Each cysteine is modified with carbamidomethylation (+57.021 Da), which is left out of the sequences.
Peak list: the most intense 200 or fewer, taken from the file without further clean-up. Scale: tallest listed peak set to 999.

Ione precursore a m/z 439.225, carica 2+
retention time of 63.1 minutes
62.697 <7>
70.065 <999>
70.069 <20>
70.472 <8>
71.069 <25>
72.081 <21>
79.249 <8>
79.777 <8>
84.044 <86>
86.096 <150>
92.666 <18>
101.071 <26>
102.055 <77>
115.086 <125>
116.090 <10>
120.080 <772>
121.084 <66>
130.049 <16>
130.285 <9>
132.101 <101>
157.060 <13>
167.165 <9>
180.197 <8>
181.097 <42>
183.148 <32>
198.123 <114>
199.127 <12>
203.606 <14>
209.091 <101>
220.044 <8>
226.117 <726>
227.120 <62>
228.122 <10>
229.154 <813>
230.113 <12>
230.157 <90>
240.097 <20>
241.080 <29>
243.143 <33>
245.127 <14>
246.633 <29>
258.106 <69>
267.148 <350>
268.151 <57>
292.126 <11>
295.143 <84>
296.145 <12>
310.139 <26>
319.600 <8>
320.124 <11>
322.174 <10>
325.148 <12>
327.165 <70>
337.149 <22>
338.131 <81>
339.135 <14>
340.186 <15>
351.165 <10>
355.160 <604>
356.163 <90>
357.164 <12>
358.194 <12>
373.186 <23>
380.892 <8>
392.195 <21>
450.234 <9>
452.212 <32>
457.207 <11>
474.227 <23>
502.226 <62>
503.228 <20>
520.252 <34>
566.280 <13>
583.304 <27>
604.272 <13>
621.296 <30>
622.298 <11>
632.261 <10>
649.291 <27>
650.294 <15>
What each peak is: no assignments
Peptide candidates: unidentified

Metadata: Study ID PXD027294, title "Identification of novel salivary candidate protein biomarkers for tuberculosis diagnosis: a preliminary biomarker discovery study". Sampled organism(s): Homo sapiens. Sample conditions: material: saliva. The enzyme used for digestion was trypsin. MS instrument: Q Exactive | fragmentation: HCD.